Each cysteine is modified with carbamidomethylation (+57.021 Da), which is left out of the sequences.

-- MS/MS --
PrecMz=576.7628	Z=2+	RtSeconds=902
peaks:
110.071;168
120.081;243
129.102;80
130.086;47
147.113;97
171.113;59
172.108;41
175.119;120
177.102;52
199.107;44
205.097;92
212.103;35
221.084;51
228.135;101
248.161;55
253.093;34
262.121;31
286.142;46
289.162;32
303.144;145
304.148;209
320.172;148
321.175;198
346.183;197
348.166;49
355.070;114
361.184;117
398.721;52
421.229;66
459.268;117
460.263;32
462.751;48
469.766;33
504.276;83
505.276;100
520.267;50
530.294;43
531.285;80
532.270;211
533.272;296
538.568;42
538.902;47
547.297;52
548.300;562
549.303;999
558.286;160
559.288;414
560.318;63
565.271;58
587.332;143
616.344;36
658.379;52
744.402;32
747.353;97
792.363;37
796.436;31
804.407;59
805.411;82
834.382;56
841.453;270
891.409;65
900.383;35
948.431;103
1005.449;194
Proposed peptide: FGGGSCQLGGGR
Probability correct: 0.99
PTMs: only the fixed ones | Mass error: -2.7 ppm | Matched intensity: 22% | Source protein: IF rod domain-containing protein (KRT13, A0A3Q1LJB2) | Organism: Bos taurus | Cleavage: one end was not made by the enzyme | Residues the ladder does not order: none
Fragment matches: y1 = 175.119 | y3 = 289.162 | y4 = 346.183 | y5 = 459.268 | y6 = 587.332 | y7 = 747.353 | y8 = 834.382 | y9 = 891.409 | y10 = 948.431 | y11 = 1005.449 | b2 = 205.097 | b3 = 262.121 | a2 = 177.102 | internal LGG = 228.135 | imm F = 120.081

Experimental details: Sample: Bos taurus. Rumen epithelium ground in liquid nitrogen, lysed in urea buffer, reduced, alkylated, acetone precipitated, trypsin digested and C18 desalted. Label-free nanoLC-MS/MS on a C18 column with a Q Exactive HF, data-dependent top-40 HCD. Recorded for this sample: strain: Holstein; material: rumen epithelium. The protease here was trypsin. Which instrument and fragmentation? Q Exactive HF and HCD.